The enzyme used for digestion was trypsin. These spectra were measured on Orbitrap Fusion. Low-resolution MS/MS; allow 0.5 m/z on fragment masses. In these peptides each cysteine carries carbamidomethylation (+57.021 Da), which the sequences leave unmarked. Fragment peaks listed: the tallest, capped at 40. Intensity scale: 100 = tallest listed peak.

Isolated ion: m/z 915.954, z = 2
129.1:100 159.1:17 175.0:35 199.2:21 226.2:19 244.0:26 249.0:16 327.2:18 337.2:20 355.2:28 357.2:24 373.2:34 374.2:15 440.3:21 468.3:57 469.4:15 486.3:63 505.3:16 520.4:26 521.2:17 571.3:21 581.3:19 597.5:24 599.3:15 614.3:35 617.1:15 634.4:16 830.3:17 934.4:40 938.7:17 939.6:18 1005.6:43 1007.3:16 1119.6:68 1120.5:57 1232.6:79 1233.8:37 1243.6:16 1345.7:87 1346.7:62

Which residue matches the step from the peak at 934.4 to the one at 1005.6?
The difference is 71.2, which corresponds to alanine (A), residue mass 71.0.

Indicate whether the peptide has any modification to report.
No reportable modification.

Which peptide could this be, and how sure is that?
1. EDKILLNACCPGWVR (very strong)

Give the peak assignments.
y1+: 175.0
y5+: 614.3
y7+: 934.4
y8+: 1005.6
y9+: 1119.6
y10+: 1232.6
y10++: 617.1
y11+: 1345.7
b3+: 373.2
b4+: 486.3
b5+: 599.3
b3-H2O+: 355.2
b5-H2O+: 581.3
a5+: 571.3
immonium W: 159.1
y9+ isotope: 1120.5
y10+ isotope: 1233.8
y11+ isotope: 1346.7

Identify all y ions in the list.
y1, y5, y7, y8, y9, y10 and y11.